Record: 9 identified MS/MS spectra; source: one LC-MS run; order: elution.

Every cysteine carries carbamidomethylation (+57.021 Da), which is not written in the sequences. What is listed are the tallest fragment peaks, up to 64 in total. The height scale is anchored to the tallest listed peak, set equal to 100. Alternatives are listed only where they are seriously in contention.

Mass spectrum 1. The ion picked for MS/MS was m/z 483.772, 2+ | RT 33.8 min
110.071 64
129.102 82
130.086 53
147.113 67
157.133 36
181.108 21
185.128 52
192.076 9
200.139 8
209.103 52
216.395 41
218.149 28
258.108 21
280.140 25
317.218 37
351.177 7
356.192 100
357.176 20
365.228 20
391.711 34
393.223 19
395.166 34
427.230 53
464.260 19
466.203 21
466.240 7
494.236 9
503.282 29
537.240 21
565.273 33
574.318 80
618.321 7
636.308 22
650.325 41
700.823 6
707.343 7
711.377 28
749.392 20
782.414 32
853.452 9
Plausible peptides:
* IAAHAADVAK (99%)
Fragment matches:
110.071 64 imm H
129.102 82 y_1-H2O
130.086 53 y_1-NH3
147.113 67 y_1
157.133 36 a_2
181.108 21 AH-CO internal
185.128 52 b_2
192.076 9 unassigned
200.139 8 y_2-H2O
209.103 52 AH internal
216.395 41 unassigned
218.149 28 y_2
258.108 21 AAD internal
280.140 25 AAH internal
317.218 37 y_3
351.177 7 AAHA internal
356.192 100 y_7²⁺
357.176 20 AADV internal
365.228 20 a_4
391.711 34 y_8²⁺
393.223 19 b_4
395.166 34 HAAD internal
427.230 53 y_9²⁺
464.260 19 b_5
466.203 21 unassigned
466.240 7 unassigned
494.236 9 unassigned
503.282 29 y_5
537.240 21 unassigned
565.273 33 unassigned
574.318 80 y_6
618.321 7 unassigned
636.308 22 unassigned
650.325 41 b_7
700.823 6 unassigned
707.343 7 unassigned
711.377 28 y_7
749.392 20 b_8
782.414 32 y_8
853.452 9 y_9

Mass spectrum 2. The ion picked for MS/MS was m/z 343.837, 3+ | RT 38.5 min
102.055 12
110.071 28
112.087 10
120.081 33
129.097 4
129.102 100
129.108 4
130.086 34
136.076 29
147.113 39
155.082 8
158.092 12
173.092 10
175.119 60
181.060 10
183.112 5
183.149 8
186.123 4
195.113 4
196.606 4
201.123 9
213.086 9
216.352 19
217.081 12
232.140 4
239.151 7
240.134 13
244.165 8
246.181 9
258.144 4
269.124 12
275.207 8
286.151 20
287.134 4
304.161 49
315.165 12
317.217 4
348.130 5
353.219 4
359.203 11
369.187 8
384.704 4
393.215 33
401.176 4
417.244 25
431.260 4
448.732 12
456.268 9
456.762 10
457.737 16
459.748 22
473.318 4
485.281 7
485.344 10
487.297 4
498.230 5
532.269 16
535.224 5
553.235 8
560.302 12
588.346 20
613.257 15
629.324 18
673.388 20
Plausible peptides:
* DERPDIER (99%)
Fragment matches:
102.055 12 imm E
110.071 28 unassigned
112.087 10 imm R-NH3
120.081 33 unassigned
129.097 4 unassigned
129.102 100 unassigned
129.108 4 unassigned
130.086 34 unassigned
136.076 29 unassigned
147.113 39 unassigned
155.082 8 unassigned
158.092 12 y_1-NH3
173.092 10 unassigned
175.119 60 y_1
181.060 10 unassigned
183.112 5 unassigned
183.149 8 unassigned
186.123 4 unassigned
195.113 4 unassigned
196.606 4 unassigned
201.123 9 unassigned
213.086 9 unassigned
216.352 19 unassigned
217.081 12 a_2
232.140 4 unassigned
239.151 7 unassigned
240.134 13 unassigned
244.165 8 unassigned
246.181 9 unassigned
258.144 4 unassigned
269.124 12 unassigned
275.207 8 unassigned
286.151 20 y_2-H2O
287.134 4 y_2-NH3
304.161 49 y_2
315.165 12 y_5²⁺
317.217 4 unassigned
348.130 5 unassigned
353.219 4 unassigned
359.203 11 unassigned
369.187 8 RPD internal
384.704 4 y_6-NH3²⁺
393.215 33 y_6²⁺
401.176 4 b_3
417.244 25 y_3
431.260 4 unassigned
448.732 12 y_7-H2O²⁺
456.268 9 unassigned
456.762 10 unassigned
457.737 16 y_7²⁺
459.748 22 unassigned
473.318 4 unassigned
485.281 7 unassigned
485.344 10 unassigned
487.297 4 unassigned
498.230 5 b_4
532.269 16 y_4
535.224 5 unassigned
553.235 8 unassigned
560.302 12 unassigned
588.346 20 unassigned
613.257 15 b_5
629.324 18 y_5
673.388 20 unassigned

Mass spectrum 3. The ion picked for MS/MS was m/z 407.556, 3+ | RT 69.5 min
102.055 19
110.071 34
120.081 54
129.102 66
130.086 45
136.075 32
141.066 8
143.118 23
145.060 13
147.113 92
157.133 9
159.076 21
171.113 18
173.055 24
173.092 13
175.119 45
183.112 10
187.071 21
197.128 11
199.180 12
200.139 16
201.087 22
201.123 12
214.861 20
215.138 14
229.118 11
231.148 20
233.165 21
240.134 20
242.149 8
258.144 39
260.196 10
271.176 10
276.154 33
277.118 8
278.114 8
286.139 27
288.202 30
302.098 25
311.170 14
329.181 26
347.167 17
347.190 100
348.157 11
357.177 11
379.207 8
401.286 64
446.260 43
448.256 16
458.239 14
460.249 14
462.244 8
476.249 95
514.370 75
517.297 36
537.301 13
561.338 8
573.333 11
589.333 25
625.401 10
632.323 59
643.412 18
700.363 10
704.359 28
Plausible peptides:
* KAEFIDAVAEK (99%)
Fragment matches:
102.055 19 imm E
110.071 34 unassigned
120.081 54 imm F
129.102 66 y_1-H2O
130.086 45 y_1-NH3
136.075 32 unassigned
141.066 8 unassigned
143.118 23 AV-CO internal
145.060 13 unassigned
147.113 92 y_1
157.133 9 unassigned
159.076 21 DA-CO internal
171.113 18 AV internal
173.055 24 unassigned
173.092 13 AE-CO internal
175.119 45 unassigned
183.112 10 b_2-NH3
187.071 21 DA internal
197.128 11 unassigned
199.180 12 unassigned
200.139 16 b_2
201.087 22 AE internal
201.123 12 ID-CO internal
214.861 20 unassigned
215.138 14 unassigned
229.118 11 ID internal
231.148 20 unassigned
233.165 21 unassigned
240.134 20 unassigned
242.149 8 AVA internal
258.144 39 y_2-H2O
260.196 10 unassigned
271.176 10 unassigned
276.154 33 y_2
277.118 8 EF internal
278.114 8 unassigned
286.139 27 DAV internal
288.202 30 unassigned
302.098 25 unassigned
311.170 14 b_3-H2O
329.181 26 b_3
347.167 17 unassigned
347.190 100 y_3
348.157 11 AEF internal
357.177 11 DAVA internal
379.207 8 unassigned
401.286 64 unassigned
446.260 43 y_4
448.256 16 a_4
458.239 14 b_4-H2O
460.249 14 unassigned
462.244 8 unassigned
476.249 95 b_4
514.370 75 unassigned
517.297 36 y_5
537.301 13 unassigned
561.338 8 a_5
573.333 11 unassigned
589.333 25 b_5
625.401 10 unassigned
632.323 59 y_6
643.412 18 unassigned
700.363 10 unassigned
704.359 28 b_6

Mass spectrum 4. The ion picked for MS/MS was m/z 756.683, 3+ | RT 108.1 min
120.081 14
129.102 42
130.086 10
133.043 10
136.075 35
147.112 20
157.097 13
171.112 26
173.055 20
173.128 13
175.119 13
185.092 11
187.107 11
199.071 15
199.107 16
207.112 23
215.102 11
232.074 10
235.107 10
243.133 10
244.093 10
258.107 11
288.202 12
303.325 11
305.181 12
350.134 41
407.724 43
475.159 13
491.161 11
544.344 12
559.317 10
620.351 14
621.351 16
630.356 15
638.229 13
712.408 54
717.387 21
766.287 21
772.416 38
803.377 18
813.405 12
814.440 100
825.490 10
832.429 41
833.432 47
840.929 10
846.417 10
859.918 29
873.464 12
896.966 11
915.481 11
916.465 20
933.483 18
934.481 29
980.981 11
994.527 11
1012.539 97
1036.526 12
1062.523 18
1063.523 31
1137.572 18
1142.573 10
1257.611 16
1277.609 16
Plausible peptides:
* DPM[+15.9949]M[+15.9949]FQTNSATPTPSAAAEIR (90%)
Fragment matches:
120.081 14 imm F
129.102 42 unassigned
130.086 10 unassigned
133.043 10 unassigned
136.075 35 unassigned
147.112 20 unassigned
157.097 13 unassigned
171.112 26 unassigned
173.055 20 unassigned
173.128 13 unassigned
175.119 13 y_1
185.092 11 a_2
187.107 11 unassigned
199.071 15 unassigned
199.107 16 unassigned
207.112 23 unassigned
215.102 11 unassigned
232.074 10 unassigned
235.107 10 unassigned
243.133 10 unassigned
244.093 10 unassigned
258.107 11 unassigned
288.202 12 y_2
303.325 11 unassigned
305.181 12 unassigned
350.134 41 unassigned
407.724 43 y_8²⁺
475.159 13 unassigned
491.161 11 unassigned
544.344 12 unassigned
559.317 10 y_5
620.351 14 unassigned
621.351 16 unassigned
630.356 15 y_6
638.229 13 unassigned
712.408 54 unassigned
717.387 21 y_7
766.287 21 unassigned
772.416 38 unassigned
803.377 18 unassigned
813.405 12 unassigned
814.440 100 y_8
825.490 10 unassigned
832.429 41 unassigned
833.432 47 unassigned
840.929 10 unassigned
846.417 10 unassigned
859.918 29 unassigned
873.464 12 unassigned
896.966 11 unassigned
915.481 11 y_9
916.465 20 unassigned
933.483 18 unassigned
934.481 29 unassigned
980.981 11 unassigned
994.527 11 y_10-H2O
1012.539 97 y_10
1036.526 12 unassigned
1062.523 18 unassigned
1063.523 31 unassigned
1137.572 18 unassigned
1142.573 10 unassigned
1257.611 16 unassigned
1277.609 16 unassigned

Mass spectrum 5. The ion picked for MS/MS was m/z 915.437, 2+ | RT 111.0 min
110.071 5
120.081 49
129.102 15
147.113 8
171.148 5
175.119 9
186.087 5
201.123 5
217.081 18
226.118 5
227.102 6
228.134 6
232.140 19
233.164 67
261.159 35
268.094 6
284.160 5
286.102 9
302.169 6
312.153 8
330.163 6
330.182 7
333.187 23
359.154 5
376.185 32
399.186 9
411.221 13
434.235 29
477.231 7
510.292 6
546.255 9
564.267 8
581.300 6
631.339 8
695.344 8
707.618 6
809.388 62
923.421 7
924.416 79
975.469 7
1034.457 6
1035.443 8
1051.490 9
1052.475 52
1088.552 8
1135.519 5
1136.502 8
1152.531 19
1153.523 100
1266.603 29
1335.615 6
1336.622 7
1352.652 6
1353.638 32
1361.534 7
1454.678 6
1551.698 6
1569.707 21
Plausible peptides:
* FLDTSLTQDNNFTTGR (99%)
Fragment matches:
110.071 5 unassigned
120.081 49 imm F
129.102 15 unassigned
147.113 8 unassigned
171.148 5 unassigned
175.119 9 y_1
186.087 5 unassigned
201.123 5 SL internal
217.081 18 DT internal
226.118 5 unassigned
227.102 6 unassigned
228.134 6 unassigned
232.140 19 y_2
233.164 67 a_2
261.159 35 b_2
268.094 6 unassigned
284.160 5 TSL-H2O internal
286.102 9 unassigned
302.169 6 TSL internal
312.153 8 LDT-H2O internal
330.163 6 LDT internal
330.182 7 unassigned
333.187 23 y_3
359.154 5 unassigned
376.185 32 b_3
399.186 9 unassigned
411.221 13 unassigned
434.235 29 y_4
477.231 7 b_4
510.292 6 unassigned
546.255 9 b_5-H2O
564.267 8 b_5
581.300 6 y_5
631.339 8 unassigned
695.344 8 y_6
707.618 6 unassigned
809.388 62 y_7
923.421 7 unassigned
924.416 79 y_8
975.469 7 unassigned
1034.457 6 y_9-H2O
1035.443 8 y_9-NH3
1051.490 9 unassigned
1052.475 52 y_9
1088.552 8 unassigned
1135.519 5 b_10
1136.502 8 y_10-NH3
1152.531 19 unassigned
1153.523 100 y_10
1266.603 29 y_11
1335.615 6 y_12-H2O
1336.622 7 y_12-NH3
1352.652 6 unassigned
1353.638 32 y_12
1361.534 7 unassigned
1454.678 6 y_13
1551.698 6 y_14-H2O
1569.707 21 y_14

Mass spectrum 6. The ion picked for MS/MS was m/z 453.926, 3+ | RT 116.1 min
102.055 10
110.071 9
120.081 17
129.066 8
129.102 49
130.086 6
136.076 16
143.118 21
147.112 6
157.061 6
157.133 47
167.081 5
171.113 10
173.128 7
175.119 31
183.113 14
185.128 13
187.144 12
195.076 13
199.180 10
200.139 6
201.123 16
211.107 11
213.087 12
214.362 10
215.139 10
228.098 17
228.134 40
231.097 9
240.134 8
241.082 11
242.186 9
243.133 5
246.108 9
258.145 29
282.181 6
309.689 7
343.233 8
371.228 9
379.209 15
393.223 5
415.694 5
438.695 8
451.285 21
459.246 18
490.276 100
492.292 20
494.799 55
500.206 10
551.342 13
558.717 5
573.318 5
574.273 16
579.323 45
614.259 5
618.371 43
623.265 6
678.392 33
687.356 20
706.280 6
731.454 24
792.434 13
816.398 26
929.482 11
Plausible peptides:
* EELSGLIKPAFR (99%)
Fragment matches:
102.055 10 a_1
110.071 9 unassigned
120.081 17 imm F
129.066 8 unassigned
129.102 49 unassigned
130.086 6 unassigned
136.076 16 unassigned
143.118 21 unassigned
147.112 6 unassigned
157.061 6 unassigned
157.133 47 unassigned
167.081 5 unassigned
171.113 10 unassigned
173.128 7 unassigned
175.119 31 y_1
183.113 14 unassigned
185.128 13 unassigned
187.144 12 unassigned
195.076 13 unassigned
199.180 10 unassigned
200.139 6 unassigned
201.123 16 unassigned
211.107 11 unassigned
213.087 12 unassigned
214.362 10 unassigned
215.139 10 unassigned
228.098 17 unassigned
228.134 40 unassigned
231.097 9 a_2
240.134 8 LSG-H2O internal
241.082 11 b_2-H2O
242.186 9 unassigned
243.133 5 unassigned
246.108 9 unassigned
258.145 29 LSG internal
282.181 6 unassigned
309.689 7 y_5²⁺
343.233 8 unassigned
371.228 9 LSGL internal
379.209 15 unassigned
393.223 5 y_3
415.694 5 unassigned
438.695 8 unassigned
451.285 21 y_8²⁺
459.246 18 unassigned
490.276 100 y_4
492.292 20 unassigned
494.799 55 y_9²⁺
500.206 10 unassigned
551.342 13 y_10²⁺
558.717 5 unassigned
573.318 5 unassigned
574.273 16 unassigned
579.323 45 unassigned
614.259 5 unassigned
618.371 43 y_5
623.265 6 unassigned
678.392 33 unassigned
687.356 20 unassigned
706.280 6 unassigned
731.454 24 y_6
792.434 13 unassigned
816.398 26 unassigned
929.482 11 unassigned

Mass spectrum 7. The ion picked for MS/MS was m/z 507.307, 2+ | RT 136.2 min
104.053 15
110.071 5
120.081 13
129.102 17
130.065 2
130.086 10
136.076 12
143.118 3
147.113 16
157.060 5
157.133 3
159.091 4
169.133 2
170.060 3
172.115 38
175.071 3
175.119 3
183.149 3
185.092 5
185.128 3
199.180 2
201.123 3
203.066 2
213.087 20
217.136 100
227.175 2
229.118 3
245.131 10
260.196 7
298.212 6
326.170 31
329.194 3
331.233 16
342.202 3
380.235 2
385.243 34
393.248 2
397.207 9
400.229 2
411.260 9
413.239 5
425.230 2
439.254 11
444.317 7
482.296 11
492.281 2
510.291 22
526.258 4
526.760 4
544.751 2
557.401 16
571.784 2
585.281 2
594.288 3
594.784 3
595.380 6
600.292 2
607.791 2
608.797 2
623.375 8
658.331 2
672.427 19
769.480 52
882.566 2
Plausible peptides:
* MLPDLIALK (99%)
Fragment matches:
104.053 15 imm M
110.071 5 unassigned
120.081 13 unassigned
129.102 17 y_1-H2O
130.065 2 unassigned
130.086 10 y_1-NH3
136.076 12 unassigned
143.118 3 unassigned
147.113 16 y_1
157.060 5 unassigned
157.133 3 IA-CO internal
159.091 4 unassigned
169.133 2 unassigned
170.060 3 unassigned
172.115 38 unassigned
175.071 3 unassigned
175.119 3 unassigned
183.149 3 unassigned
185.092 5 PD-CO internal
185.128 3 IA internal
199.180 2 LI-CO internal
201.123 3 DL-CO internal
203.066 2 unassigned
213.087 20 PD internal
217.136 100 a_2
227.175 2 LI internal
229.118 3 DL internal
245.131 10 b_2
260.196 7 y_2
298.212 6 LIA internal
326.170 31 LPD internal
329.194 3 unassigned
331.233 16 y_3
342.202 3 DLI internal
380.235 2 unassigned
385.243 34 y_7²⁺
393.248 2 unassigned
397.207 9 unassigned
400.229 2 unassigned
411.260 9 unassigned
413.239 5 DLIA internal
425.230 2 unassigned
439.254 11 LPDL internal
444.317 7 y_4
482.296 11 unassigned
492.281 2 unassigned
510.291 22 PDLIA internal
526.258 4 unassigned
526.760 4 unassigned
544.751 2 unassigned
557.401 16 y_5
571.784 2 unassigned
585.281 2 unassigned
594.288 3 unassigned
594.784 3 unassigned
595.380 6 unassigned
600.292 2 unassigned
607.791 2 unassigned
608.797 2 unassigned
623.375 8 PDLIAL internal
658.331 2 unassigned
672.427 19 y_6
769.480 52 y_7
882.566 2 y_8

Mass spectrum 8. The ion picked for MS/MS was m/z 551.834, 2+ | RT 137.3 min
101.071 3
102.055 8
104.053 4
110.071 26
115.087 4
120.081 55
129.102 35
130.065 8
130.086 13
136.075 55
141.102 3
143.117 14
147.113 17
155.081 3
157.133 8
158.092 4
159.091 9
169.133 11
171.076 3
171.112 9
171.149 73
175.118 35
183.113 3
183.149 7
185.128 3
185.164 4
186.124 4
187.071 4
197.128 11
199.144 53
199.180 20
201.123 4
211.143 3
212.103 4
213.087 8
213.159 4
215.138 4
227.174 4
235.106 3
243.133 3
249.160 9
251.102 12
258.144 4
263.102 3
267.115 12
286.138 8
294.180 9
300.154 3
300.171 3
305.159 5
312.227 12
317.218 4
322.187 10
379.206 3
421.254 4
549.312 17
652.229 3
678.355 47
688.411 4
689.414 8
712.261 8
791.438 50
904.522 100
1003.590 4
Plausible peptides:
* VVLLEQVFR (99%)
Fragment matches:
101.071 3 imm Q
102.055 8 imm E
104.053 4 unassigned
110.071 26 unassigned
115.087 4 unassigned
120.081 55 imm F
129.102 35 unassigned
130.065 8 unassigned
130.086 13 unassigned
136.075 55 unassigned
141.102 3 unassigned
143.117 14 unassigned
147.113 17 unassigned
155.081 3 unassigned
157.133 8 unassigned
158.092 4 y_1-NH3
159.091 9 unassigned
169.133 11 unassigned
171.076 3 unassigned
171.112 9 unassigned
171.149 73 a_2
175.118 35 y_1
183.113 3 unassigned
183.149 7 unassigned
185.128 3 unassigned
185.164 4 VL-CO internal
186.124 4 unassigned
187.071 4 unassigned
197.128 11 unassigned
199.144 53 b_2
199.180 20 LL-CO internal
201.123 4 unassigned
211.143 3 unassigned
212.103 4 unassigned
213.087 8 unassigned
213.159 4 VL internal
215.138 4 LE-CO internal
227.174 4 LL internal
235.106 3 unassigned
243.133 3 LE internal
249.160 9 unassigned
251.102 12 unassigned
258.144 4 unassigned
263.102 3 unassigned
267.115 12 unassigned
286.138 8 unassigned
294.180 9 unassigned
300.154 3 unassigned
300.171 3 unassigned
305.159 5 y_2-NH3
312.227 12 b_3
317.218 4 unassigned
322.187 10 y_2
379.206 3 unassigned
421.254 4 y_3
549.312 17 y_4
652.229 3 unassigned
678.355 47 y_5
688.411 4 unassigned
689.414 8 unassigned
712.261 8 unassigned
791.438 50 y_6
904.522 100 y_7
1003.590 4 y_8

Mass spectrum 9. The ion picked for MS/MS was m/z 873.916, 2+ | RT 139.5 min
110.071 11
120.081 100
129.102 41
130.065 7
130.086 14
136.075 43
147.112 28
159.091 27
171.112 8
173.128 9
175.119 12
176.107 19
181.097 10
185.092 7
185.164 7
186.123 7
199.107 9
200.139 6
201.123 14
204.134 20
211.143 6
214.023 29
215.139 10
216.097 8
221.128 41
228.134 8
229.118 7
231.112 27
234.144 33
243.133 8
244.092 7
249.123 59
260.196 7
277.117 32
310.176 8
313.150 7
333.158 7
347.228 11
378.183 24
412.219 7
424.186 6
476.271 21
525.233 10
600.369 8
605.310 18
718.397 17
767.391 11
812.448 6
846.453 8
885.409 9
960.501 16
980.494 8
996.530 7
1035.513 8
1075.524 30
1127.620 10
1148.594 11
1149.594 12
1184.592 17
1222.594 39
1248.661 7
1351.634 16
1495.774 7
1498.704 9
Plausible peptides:
* FTFEFDNQLEEISK (99%)
Fragment matches:
110.071 11 unassigned
120.081 100 imm F
129.102 41 y_1-H2O
130.065 7 unassigned
130.086 14 y_1-NH3
136.075 43 unassigned
147.112 28 y_1
159.091 27 unassigned
171.112 8 unassigned
173.128 9 IS-CO internal
175.119 12 unassigned
176.107 19 unassigned
181.097 10 unassigned
185.092 7 unassigned
185.164 7 unassigned
186.123 7 unassigned
199.107 9 unassigned
200.139 6 unassigned
201.123 14 IS internal
204.134 20 unassigned
211.143 6 unassigned
214.023 29 unassigned
215.139 10 LE-CO internal
216.097 8 unassigned
221.128 41 a_2
228.134 8 unassigned
229.118 7 unassigned
231.112 27 b_2-H2O
234.144 33 y_2
243.133 8 LE internal
244.092 7 unassigned
249.123 59 b_2
260.196 7 unassigned
277.117 32 FE internal
310.176 8 unassigned
313.150 7 unassigned
333.158 7 unassigned
347.228 11 y_3
378.183 24 b_3-H2O
412.219 7 unassigned
424.186 6 FEF internal
476.271 21 y_4
525.233 10 b_4
600.369 8 unassigned
605.310 18 y_5
718.397 17 y_6
767.391 11 unassigned
812.448 6 unassigned
846.453 8 y_7
885.409 9 unassigned
960.501 16 y_8
980.494 8 unassigned
996.530 7 unassigned
1035.513 8 unassigned
1075.524 30 y_9
1127.620 10 unassigned
1148.594 11 unassigned
1149.594 12 unassigned
1184.592 17 unassigned
1222.594 39 y_10
1248.661 7 unassigned
1351.634 16 y_11
1495.774 7 unassigned
1498.704 9 y_12

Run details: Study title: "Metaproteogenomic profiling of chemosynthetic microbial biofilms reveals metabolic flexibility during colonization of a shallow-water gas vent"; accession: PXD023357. Sample conditions: organism: microbial mat metagenome (Epsilon- and Gammaproteobacteria); material: filamentous microbial biofilm; setting: shallow-water marine gas vent, about 3 m depth; extract: total protein, Laemmli buffer and urea, in-gel trypsin digest; method: label-free nanoLC-MS/MS, C18, Q Exactive HF, data-dependent acquisition. Cleavage enzyme: trypsin.